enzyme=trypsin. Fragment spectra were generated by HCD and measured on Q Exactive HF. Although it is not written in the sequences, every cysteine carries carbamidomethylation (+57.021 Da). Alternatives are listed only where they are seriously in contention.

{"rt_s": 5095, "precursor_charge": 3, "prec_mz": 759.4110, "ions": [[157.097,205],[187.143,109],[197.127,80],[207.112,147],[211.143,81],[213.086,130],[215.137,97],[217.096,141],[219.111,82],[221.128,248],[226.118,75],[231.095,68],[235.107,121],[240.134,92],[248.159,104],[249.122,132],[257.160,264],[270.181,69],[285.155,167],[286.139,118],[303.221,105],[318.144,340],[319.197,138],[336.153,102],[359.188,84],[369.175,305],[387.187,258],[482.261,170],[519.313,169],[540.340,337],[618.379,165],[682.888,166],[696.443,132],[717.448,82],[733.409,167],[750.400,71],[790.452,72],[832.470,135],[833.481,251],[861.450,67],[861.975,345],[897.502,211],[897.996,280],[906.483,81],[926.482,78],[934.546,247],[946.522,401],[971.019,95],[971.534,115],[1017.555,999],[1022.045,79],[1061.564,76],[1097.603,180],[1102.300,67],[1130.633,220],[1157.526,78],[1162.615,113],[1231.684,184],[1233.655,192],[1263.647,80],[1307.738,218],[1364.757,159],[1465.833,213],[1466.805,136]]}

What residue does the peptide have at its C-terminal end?
Leucine or isoleucine (L/I)

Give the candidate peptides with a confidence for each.
* FSTFAGSITGPLYTHRPPITI, very strong

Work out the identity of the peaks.
207.112 -> a2; 215.137 -> y2-H2O; 217.096 -> b2-H2O; 235.107 -> b2; 318.144 -> b3-H2O; 336.153 -> b3; 540.340 -> y5; 682.888 -> y12++; 696.443 -> y6; 733.409 -> y13++; 833.481 -> y15++; 861.975 -> y16++; 897.502 -> y17++; 897.996 -> y17++ iso1; 934.546 -> y8; 971.019 -> y18++; 1097.603 -> y9; 1307.738 -> y11; 1364.757 -> y12; 1465.833 -> y13

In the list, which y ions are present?
y5, y6, y8, y9, y11, y12, y13, y15, y16, y17 and y18.

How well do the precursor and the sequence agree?
The calculated m/z comes out at 759.4073, for an error of +4.9 ppm.